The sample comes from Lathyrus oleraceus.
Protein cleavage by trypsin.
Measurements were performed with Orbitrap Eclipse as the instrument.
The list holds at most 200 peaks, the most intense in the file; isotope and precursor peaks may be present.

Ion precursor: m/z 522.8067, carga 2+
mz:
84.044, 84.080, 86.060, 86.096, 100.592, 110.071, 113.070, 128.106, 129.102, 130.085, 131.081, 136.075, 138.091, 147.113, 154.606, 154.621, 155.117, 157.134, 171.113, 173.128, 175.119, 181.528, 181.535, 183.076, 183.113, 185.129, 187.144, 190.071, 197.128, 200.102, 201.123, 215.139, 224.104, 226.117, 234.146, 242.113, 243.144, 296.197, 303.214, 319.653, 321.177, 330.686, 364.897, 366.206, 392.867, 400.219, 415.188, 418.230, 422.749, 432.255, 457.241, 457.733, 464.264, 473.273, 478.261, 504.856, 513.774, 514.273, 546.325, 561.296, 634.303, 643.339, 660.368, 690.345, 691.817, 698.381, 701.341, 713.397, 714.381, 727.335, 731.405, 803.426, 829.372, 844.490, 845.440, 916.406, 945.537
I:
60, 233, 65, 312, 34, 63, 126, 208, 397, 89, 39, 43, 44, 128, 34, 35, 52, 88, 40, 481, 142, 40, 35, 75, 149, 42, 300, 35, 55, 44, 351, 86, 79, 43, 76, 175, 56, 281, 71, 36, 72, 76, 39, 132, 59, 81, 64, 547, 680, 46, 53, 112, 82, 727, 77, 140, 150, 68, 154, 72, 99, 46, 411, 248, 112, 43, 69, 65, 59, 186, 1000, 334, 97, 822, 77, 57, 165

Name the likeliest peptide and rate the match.
VTLANKPSSK - very strong, 99%

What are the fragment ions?
y1 147.11, y2 234.15, y3 321.18, y4 418.23, y5 546.33, y6 660.37, y6++ 330.69, y7 731.41, y7++ 366.21, y8 844.49, y8++ 422.75, y9 945.54, y9++ 473.27, b2 201.12, y1-H2O 129.10, y1-NH3 130.09, y4-H2O 400.22, y6-NH3 643.34, y7-H2O 713.40, y7-NH3 714.38, y9-H2O++ 464.26, b2-H2O 183.11, b3-H2O 296.20, a2 173.13, int(LA-CO) 157.13, int(LA) 185.13, int(TL-CO) 187.14, int(TL-H2O) 197.13, int(TL) 215.14, int(NK) 243.14, imm K-NH3 84.08, imm L/I 86.10